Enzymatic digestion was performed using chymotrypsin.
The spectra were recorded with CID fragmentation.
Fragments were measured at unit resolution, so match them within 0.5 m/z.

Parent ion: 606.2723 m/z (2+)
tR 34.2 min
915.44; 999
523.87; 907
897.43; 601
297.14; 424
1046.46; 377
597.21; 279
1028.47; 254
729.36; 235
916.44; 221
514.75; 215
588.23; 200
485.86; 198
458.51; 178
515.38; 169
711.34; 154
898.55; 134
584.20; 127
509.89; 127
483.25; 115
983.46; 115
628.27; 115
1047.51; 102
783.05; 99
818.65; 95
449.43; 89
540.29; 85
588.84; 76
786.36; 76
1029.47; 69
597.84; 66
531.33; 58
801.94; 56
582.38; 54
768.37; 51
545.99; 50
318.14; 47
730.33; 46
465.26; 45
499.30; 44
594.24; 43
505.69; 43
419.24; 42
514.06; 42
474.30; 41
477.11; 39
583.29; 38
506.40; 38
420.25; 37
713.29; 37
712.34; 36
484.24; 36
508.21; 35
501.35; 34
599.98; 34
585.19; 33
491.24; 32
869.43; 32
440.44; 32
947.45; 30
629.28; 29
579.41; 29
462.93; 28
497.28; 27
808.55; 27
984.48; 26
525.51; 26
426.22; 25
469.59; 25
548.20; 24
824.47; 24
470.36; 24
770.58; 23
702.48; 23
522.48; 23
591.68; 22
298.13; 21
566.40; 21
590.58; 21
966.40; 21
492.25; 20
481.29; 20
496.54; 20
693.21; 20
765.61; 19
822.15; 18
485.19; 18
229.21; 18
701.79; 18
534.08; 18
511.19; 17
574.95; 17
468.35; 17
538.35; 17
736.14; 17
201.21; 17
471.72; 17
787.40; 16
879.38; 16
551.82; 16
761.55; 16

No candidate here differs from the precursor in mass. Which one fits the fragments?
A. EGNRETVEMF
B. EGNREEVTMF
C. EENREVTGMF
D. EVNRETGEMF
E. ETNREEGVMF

D: EVNRETGEMF. b and y ion matches: 8 for A, 6 for B, 7 for C, 17 for D and 9 for E.

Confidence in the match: 99%
Peak identities: 297.14: y2; 426.22: y3; 458.51: b8++; 465.26: y4-H2O; 481.29: b4-H2O; 483.25: y4; 484.24: y4 13C; 499.30: b4; 523.87: b9++; 584.20: y5; 585.19: y5 13C; 597.21: precursor-H2O++; 628.27: b5; 629.28: b5 13C; 711.34: b6-H2O; 713.29: y6; 729.36: b6; 730.33: b6 13C; 768.37: b7-H2O; 786.36: b7; 787.40: b7 13C; 869.43: y7; 897.43: b8-H2O; 898.55: b8-H2O 13C; 915.44: b8; 916.44: b8 13C; 966.40: y8-NH3; 983.46: y8; 984.48: y8 13C; 1028.47: b9-H2O; 1046.46: b9; 1047.51: b9 13C